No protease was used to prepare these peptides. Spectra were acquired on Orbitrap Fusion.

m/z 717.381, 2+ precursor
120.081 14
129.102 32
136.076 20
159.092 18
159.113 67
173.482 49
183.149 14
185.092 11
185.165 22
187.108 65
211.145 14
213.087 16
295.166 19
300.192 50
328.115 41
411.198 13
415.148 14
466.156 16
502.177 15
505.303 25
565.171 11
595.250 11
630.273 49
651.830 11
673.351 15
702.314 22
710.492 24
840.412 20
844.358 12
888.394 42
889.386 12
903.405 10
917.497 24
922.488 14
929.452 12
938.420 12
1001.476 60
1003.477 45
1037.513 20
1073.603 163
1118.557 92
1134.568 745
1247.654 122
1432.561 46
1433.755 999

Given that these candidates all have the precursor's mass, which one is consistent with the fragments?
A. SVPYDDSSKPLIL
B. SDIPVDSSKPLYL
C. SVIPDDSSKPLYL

Answer: C
Matched b and y ions per candidate: 3 for A, 5 for B and 10 for C.

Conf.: confident, 99%
Assignments:
* 136.076 = Imm-Y
* 159.113 = a2+
* 187.108 = b2+
* 295.166 = y2+
* 300.192 = b3+
* 328.115 = internal PDD
* 415.148 = internal PDDS
* 502.177 = internal PDDSS
* 505.303 = y4+
* 630.273 = internal PDDSSK
* 651.830 = b12++
* 922.488 = y8+
* 929.452 = b9+
* 1037.513 = y9+
* 1134.568 = y10+
* 1247.654 = y11+
* 1433.755 = p+